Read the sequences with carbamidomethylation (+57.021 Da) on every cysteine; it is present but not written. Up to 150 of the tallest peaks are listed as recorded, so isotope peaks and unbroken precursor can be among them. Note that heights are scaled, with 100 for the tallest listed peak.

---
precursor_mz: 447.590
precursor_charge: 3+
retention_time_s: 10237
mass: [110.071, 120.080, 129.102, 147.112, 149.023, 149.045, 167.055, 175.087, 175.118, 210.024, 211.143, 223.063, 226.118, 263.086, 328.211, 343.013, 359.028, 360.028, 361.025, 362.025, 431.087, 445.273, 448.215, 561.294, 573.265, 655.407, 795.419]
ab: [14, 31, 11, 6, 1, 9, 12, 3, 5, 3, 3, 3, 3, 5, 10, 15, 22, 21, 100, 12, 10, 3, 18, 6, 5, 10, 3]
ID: APGAFEIPLVAQK
Certainty: 90%
Mods: none
Species: Pseudomonas putida
Order taken from the database: A1-G3, A4-E6, P8-L9, V10-Q12
Peaks accounted for:
120.08 immonium F
129.10 y1-H2O
655.41 y6
328.21 y6^2
147.11 y1
573.27 b6
445.27 y4
226.12 b3

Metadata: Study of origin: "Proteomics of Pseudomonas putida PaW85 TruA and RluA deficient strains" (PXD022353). The specimen is from Pseudomonas putida KT2440. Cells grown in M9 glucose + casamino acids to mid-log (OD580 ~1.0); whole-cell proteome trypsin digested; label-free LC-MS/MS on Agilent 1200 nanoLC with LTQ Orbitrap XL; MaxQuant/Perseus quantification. Experimental condition: strain: PaW85 (KT2440 isogenic); material: whole cells; genotype: wild type; medium: M9 glucose + casamino acids; time: mid-log phase. Digest: trypsin. MS used: LTQ Orbitrap XL.